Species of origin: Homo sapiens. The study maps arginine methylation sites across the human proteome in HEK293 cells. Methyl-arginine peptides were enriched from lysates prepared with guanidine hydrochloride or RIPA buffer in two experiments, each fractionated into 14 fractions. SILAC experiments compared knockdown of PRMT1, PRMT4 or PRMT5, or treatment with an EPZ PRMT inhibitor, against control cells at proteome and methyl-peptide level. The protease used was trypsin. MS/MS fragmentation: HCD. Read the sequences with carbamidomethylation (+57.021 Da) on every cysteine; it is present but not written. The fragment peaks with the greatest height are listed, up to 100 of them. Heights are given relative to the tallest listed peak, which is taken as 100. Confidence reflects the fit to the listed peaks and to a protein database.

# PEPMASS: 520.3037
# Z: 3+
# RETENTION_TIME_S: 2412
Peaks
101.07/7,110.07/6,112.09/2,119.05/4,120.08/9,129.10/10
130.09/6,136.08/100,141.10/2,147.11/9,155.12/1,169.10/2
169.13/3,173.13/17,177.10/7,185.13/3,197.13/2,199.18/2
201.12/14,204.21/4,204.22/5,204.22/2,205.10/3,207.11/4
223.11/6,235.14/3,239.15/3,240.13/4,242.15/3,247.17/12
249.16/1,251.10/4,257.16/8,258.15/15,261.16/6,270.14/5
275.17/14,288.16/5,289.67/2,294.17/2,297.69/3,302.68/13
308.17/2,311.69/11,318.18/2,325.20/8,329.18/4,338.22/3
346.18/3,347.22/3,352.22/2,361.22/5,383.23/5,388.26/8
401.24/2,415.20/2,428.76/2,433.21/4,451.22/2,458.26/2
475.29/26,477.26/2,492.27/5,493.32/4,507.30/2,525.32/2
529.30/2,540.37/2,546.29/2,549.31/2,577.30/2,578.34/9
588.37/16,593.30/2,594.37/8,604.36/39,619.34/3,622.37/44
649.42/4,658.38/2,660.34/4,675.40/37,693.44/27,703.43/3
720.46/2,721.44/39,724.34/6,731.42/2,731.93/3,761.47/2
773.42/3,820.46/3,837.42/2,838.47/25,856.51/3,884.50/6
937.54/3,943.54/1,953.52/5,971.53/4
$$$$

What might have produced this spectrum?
{"PARPVTVYSISLQK": "99%"}

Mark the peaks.
147.11 → y1
275.17 → y2
388.26 → y3
475.29 → y4
588.37 → y5
675.40 → y6
838.47 → y7
937.54 → y8
731.42 → y13^2
169.10 → b2
325.20 → b3
261.16 → b5^2
622.37 → b6
311.69 → b6^2
721.44 → b7
361.22 → b7^2
884.50 → b8
971.53 → b9
129.10 → y1-H2O
130.09 → y1-NH3
257.16 → y2-H2O
258.15 → y2-NH3
458.26 → y4-NH3
658.38 → y6-NH3
820.46 → y7-H2O
308.17 → b3-NH3
604.36 → b6-H2O
302.68 → b6-H2O^2
703.43 → b7-H2O
352.22 → b7-H2O^2
953.52 → b9-H2O
477.26 → b9-H2O^2
141.10 → a2
594.37 → a6
693.44 → a7
856.51 → a8
943.54 → a9
169.13 → PV-CO internal
173.13 → VT-CO internal
197.13 → PV internal
201.12 → VT internal
223.11 → YS-CO internal
242.15 → LQ internal
251.10 → YS internal
270.14 → SIS-H2O internal
288.16 → SIS internal
329.18 → SLQ internal
401.24 → SISL internal
451.22 → TVYS internal
101.07 → immonium Q
112.09 → immonium R-NH3
136.08 → immonium Y
731.93 → y13^2 M+1

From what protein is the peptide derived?
Pseudouridylate synthase TRUB1 (TRUB1, Q8WWH5), residues 224 to 237.

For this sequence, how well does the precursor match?
That is an error of +0.9 ppm, since the calculated m/z is 520.3032.

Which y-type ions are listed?
y1, y2, y3, y4, y5, y6, y7, y8 and y13.